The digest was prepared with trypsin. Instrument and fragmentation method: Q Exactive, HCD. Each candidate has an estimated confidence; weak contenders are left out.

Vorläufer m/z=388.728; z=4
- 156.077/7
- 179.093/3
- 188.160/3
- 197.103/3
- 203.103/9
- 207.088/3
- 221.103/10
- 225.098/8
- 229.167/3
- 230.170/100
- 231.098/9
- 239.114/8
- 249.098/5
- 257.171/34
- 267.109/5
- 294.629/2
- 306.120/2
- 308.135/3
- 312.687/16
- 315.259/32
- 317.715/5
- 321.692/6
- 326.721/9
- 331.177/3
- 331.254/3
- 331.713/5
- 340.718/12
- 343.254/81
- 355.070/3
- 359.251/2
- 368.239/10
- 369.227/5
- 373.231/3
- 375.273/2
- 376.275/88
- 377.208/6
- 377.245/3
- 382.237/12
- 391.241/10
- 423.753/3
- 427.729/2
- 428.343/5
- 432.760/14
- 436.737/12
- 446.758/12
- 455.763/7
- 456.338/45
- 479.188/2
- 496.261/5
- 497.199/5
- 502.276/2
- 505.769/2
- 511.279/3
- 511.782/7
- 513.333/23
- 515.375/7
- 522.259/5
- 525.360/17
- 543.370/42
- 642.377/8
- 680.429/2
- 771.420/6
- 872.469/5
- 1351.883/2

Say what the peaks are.
ion	m/z
y1+	376.275
y2+	513.333
y2++	257.171
y3+	642.377
y3++	321.692
y4+	771.420
y5+	872.469
y5++	436.737
b1+	343.254
b2+	456.338
b3+	543.370
b4+	680.429
b4++	340.718
b5++	391.241
b6++	455.763
y1-NH3+	359.251
y3-H2O++	312.687
y4-H2O++	377.208
y5-H2O++	427.729
y6-H2O++	496.261
b3-H2O+	525.360
b4-H2O++	331.713
b5-H2O++	382.237
b6-H2O++	446.758
b7-H2O++	511.279
a1+	315.259
a2+	428.343
a3+	515.375
internal SH-CO	197.103
internal TE-CO	203.103
internal SH-H2O	207.088
internal HT-H2O	221.103
internal SH	225.098
internal TE	231.098
internal HT	239.114
internal EH-H2O	249.098
internal EH	267.109
internal HTEE	497.199
cleaved tag	230.170

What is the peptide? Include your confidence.
(tmt)-ILSHTEEHK(tmt)
Confidence: confident

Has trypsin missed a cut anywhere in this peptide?
Missed sites: 0.

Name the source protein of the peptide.
Very-long-chain (3R)-3-hydroxyacyl-CoA dehydratase 2 (HACD2, Q6Y1H2), residues 243 to 251.

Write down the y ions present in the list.
y1, y2, y3, y4 and y5.